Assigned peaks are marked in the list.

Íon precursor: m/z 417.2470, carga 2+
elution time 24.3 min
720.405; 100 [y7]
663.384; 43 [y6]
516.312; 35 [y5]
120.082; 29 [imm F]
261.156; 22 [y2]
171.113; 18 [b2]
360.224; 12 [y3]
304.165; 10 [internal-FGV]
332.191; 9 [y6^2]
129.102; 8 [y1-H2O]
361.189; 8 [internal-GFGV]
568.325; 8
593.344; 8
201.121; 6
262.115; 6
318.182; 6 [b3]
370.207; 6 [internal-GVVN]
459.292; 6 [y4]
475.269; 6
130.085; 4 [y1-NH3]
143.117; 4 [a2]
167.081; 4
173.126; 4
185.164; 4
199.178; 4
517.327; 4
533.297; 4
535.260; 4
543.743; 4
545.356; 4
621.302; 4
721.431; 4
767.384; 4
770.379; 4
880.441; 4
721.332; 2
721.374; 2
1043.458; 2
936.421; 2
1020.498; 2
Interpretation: LGFGVVNK 0.99
Modifications: none; Formula: C39H64N10O10; Theoretical neutral mass: 832.4807 Da; Intensity explained: 76%; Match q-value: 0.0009; Neutral mass: 832.479 Da; Order taken from the database: N7-K8

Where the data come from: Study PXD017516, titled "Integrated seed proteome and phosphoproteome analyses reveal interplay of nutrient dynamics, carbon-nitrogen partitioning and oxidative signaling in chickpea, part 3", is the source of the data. Biological source: Cicer arietinum. The sample was digested using trypsin. MS instrument: TripleTOF 6600.